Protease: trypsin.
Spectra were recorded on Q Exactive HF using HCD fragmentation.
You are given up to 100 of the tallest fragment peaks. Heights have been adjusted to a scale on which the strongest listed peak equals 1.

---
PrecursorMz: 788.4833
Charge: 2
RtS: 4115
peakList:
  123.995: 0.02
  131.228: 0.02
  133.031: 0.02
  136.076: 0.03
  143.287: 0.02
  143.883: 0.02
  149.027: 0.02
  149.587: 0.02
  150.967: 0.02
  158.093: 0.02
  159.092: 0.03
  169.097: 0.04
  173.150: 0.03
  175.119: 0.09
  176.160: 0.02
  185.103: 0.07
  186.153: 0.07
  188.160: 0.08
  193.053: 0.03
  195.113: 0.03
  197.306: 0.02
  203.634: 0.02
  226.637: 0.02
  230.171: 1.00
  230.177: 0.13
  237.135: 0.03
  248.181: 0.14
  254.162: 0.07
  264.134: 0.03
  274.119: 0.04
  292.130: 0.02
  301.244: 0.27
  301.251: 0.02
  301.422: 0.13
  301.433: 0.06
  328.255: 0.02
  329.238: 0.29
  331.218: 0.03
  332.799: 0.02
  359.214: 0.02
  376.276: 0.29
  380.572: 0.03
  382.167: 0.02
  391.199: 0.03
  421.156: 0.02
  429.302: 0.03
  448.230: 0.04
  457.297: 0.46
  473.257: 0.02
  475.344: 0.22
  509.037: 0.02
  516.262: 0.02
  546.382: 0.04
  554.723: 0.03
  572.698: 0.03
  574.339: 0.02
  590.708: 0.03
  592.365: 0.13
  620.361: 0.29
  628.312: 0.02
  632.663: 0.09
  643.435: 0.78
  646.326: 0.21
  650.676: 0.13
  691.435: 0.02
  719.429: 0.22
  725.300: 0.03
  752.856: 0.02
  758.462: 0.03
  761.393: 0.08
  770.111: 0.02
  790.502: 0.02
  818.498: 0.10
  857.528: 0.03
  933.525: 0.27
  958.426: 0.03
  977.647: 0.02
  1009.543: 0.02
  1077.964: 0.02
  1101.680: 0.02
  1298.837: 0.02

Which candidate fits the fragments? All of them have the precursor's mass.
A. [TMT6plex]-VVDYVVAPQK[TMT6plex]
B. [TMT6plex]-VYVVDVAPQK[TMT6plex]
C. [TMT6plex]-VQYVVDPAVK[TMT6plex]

The answer is C. b and y ions matched to peaks: 2 for A, 2 for B and 12 for C.

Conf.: 99%
Identified fragments: {"376.276": "y1", "475.344": "y2", "546.382": "y3", "643.435": "y4", "758.462": "y5", "857.528": "y6", "329.238": "b1", "457.297": "b2", "620.361": "b3", "719.429": "b4", "818.498": "b5", "933.525": "b6", "301.244": "a1", "429.302": "a2", "592.365": "a3", "691.435": "a4", "790.502": "a5", "169.097": "int. PA", "264.134": "int. QY-CO", "292.130": "int. QY", "391.199": "int. QYV", "136.076": "imm. Y", "230.171": "tag ion"}